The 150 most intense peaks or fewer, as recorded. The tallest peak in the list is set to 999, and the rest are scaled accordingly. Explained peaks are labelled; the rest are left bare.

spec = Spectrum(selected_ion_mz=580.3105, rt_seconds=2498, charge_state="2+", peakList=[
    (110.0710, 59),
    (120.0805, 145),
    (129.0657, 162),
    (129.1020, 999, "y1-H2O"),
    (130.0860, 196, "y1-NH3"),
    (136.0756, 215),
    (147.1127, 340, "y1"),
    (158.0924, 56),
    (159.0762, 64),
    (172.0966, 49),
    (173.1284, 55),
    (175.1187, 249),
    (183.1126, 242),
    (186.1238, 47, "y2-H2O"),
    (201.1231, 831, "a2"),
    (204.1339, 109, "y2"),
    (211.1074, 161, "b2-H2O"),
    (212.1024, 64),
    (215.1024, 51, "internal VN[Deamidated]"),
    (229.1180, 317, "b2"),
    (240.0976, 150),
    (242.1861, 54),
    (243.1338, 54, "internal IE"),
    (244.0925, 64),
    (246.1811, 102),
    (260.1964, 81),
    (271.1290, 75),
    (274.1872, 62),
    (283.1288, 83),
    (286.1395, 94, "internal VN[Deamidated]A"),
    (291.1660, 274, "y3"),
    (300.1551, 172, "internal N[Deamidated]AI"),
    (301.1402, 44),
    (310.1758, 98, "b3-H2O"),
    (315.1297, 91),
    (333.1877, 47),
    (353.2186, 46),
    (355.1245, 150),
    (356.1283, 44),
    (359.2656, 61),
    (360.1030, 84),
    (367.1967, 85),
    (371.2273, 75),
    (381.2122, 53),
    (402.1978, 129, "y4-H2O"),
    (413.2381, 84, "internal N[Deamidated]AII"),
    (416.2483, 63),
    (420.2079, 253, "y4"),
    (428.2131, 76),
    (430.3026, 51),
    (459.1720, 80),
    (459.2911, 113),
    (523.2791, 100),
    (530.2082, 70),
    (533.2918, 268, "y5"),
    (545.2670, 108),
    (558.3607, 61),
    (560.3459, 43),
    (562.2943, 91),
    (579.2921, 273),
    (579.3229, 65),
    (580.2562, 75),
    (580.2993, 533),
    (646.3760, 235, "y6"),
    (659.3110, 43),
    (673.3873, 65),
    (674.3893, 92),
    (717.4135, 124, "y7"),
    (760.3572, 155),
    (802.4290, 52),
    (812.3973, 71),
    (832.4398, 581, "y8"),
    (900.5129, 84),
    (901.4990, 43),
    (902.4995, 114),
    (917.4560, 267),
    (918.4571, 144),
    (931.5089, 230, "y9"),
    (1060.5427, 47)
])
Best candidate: EVVN[Deamidated]AIIESGK
How sure: strong, 90%
Not ruled out: none found
Mods: deamidation on N4
Molecular formula: C50H86N12O19
Calculated mass: 1158.6132 Da
Error: -5.8 ppm
Matched intensity: 49%
Source protein: LanC-like protein 2 (LANCL2, Q9NS86)
Residues: 226-236
Measured neutral mass: 1158.606 Da
Residues the ladder does not order: E1-V2

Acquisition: The origin of the sample is Homo sapiens. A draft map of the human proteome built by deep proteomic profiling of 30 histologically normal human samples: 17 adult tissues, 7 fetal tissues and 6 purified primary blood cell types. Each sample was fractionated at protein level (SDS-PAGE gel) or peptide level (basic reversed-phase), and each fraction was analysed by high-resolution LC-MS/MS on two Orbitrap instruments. Sample conditions: clinical group: histologically normal; time: adult; material: frontal cortex; extract: basic reversed-phase peptide fractionation; method: basic reversed-phase fractionation, LTQ Orbitrap Elite; fraction: 16. Digest: trypsin. Frag. method: HCD.